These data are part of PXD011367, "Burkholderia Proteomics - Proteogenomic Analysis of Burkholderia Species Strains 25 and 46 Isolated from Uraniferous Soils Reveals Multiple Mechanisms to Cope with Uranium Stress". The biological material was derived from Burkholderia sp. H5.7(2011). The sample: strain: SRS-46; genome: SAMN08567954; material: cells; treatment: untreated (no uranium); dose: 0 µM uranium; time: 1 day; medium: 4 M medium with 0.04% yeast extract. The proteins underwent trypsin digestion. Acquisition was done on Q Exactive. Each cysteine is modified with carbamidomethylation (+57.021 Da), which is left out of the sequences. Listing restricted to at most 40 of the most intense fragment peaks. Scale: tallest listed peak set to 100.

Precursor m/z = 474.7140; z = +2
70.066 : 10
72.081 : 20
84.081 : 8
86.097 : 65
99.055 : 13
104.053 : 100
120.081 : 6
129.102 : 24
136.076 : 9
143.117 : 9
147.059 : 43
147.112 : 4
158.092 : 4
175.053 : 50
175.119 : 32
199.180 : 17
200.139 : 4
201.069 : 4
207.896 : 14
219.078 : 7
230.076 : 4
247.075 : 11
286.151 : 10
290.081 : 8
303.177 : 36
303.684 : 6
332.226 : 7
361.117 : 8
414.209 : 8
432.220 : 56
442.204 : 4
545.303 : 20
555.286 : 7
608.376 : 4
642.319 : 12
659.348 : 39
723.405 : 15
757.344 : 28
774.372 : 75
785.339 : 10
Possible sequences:
#1 (+43.01)-MDNIEQR, highly likely
Modifications: carbamylation on the N-terminus | Formula: C36H61N13O15S | Theoretical neutral mass: 947.4131 Da | Precursor error: +0.4 ppm | Source protein: Acyl carrier protein (acpP, A0A081VCJ3) | Measured neutral mass: 947.413 Da | Stretches of unproven order: none
Labelled peaks: 175.119: y1; 303.177: y2; 432.220: y3; 545.303: y4; 659.348: y5; 774.372: y6; 175.053: b1; 290.081: b2; 158.092: y1-NH3; 286.151: y2-NH3; 414.209: y3-H2O; 642.319: y5-NH3; 757.344: y6-NH3; 147.059: a1; 230.076: internal DN; 86.097: immonium L/I; 104.053: immonium M